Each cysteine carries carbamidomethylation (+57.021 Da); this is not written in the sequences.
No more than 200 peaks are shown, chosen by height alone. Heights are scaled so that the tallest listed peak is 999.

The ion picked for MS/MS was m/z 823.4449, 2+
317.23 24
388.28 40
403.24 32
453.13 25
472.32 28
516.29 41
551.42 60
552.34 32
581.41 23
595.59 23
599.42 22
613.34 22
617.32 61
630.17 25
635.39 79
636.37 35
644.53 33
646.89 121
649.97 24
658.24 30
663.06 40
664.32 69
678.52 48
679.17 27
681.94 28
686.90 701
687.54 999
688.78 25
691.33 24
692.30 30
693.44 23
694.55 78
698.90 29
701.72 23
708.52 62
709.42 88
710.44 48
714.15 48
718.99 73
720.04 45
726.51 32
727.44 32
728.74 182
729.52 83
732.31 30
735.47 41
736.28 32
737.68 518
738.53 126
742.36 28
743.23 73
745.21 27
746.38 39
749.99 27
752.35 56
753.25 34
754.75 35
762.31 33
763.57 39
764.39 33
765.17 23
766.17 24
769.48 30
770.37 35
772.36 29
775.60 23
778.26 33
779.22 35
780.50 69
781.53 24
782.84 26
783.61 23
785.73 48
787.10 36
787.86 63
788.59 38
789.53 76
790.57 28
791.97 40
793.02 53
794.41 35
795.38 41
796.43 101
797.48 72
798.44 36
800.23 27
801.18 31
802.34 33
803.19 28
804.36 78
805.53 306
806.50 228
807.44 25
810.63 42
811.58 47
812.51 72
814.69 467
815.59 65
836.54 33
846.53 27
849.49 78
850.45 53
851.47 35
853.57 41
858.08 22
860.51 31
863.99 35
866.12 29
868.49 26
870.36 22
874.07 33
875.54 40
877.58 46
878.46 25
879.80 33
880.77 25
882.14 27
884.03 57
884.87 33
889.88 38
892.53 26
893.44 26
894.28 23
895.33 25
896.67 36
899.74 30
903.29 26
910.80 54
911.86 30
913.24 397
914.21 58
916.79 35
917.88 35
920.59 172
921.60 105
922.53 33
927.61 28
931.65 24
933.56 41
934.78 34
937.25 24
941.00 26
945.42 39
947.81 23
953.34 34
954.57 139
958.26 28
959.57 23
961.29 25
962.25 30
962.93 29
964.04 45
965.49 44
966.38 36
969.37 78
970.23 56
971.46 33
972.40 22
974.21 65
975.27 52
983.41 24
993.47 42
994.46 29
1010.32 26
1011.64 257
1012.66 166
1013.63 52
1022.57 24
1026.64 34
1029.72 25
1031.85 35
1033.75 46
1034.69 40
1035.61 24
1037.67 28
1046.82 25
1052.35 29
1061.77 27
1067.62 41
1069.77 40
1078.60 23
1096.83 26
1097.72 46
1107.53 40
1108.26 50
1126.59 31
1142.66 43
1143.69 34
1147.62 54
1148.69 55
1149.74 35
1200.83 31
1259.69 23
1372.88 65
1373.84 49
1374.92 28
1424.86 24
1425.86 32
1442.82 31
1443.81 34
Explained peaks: {"317.23": "y3", "388.28": "y4", "664.32": "y6", "735.47": "y7", "849.49": "y8", "920.59": "y9", "1147.62": "y11", "686.90": "y13^2", "737.68": "y14^2", "613.34": "b6", "1442.82": "b14", "728.74": "y14-H2O^2", "709.42": "b7-NH3", "954.57": "a10", "814.69": "p-H2O^2", "710.44": "b7-NH3 13C", "850.45": "y8 13C", "921.60": "y9 13C", "1443.81": "b14 13C"}
Proposed sequence: TATPQNLANALYALGK
Confidence: near certain
Formula: C73H120N20O23; Theoretical neutral mass: 1644.8835 Da; Precursor mass error: -5.0 ppm; Matched intensity: 24%; Backbone bonds with an ion: 11 of 15

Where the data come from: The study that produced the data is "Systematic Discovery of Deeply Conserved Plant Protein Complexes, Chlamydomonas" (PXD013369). Sampled organism(s): Chlamydomonas reinhardtii. Co-fractionation mass spectrometry (CF-MS) of Chlamydomonas reinhardtii native protein extracts, used to find conserved plant protein complexes. Whole-organism extract of strain UTEX 90 was separated by size exclusion and by ion exchange chromatography. An attempted nuclear extract of the cell-wall-less strain UTEX 2337 was separated by size exclusion. Each fraction was analysed by LC-MS/MS. The protease used was trypsin. The fragment scans are low resolution (about ±0.5 m/z).